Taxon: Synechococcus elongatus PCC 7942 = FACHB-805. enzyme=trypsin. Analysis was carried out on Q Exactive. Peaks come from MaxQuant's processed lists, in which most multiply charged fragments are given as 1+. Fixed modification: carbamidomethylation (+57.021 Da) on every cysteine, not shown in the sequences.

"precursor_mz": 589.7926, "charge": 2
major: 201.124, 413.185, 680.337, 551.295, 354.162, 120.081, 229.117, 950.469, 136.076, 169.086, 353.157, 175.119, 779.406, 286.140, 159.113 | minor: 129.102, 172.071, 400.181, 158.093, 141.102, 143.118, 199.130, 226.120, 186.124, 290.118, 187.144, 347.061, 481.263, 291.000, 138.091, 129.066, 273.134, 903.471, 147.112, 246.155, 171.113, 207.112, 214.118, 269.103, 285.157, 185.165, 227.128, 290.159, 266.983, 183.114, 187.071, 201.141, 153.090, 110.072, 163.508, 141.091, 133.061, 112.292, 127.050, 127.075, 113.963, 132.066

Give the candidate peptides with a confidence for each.
DLGNVEAAYAR [0.99]

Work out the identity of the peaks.
201.124 a2; 680.337 y6; 551.295 y5; 229.117 b2; 950.469 y9; 136.076 immonium Y; 175.119 y1; 779.406 y7; 286.140 b3; 172.071 int. GN; 400.181 b4; 158.093 y1-NH3; 143.118 int. LG-CO; 186.124 int. NV-CO; 246.155 y2; 171.113 int. LG; 214.118 int. NV; 285.157 int. LGN

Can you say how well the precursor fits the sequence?
From the calculated m/z, 589.7937, an error of -1.8 ppm follows.

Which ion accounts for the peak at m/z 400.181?
The annotation at m/z 400.181 is b4, which stands for the first 4 residues (DLGN), charge 1+.

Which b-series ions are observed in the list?
b2, b3 and b4.

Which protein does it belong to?
Phosphoribosylaminoimidazole-succinocarboxamide synthase (purC, Q31PR2), residues 220 to 230; number of other genes with the same peptide: 1.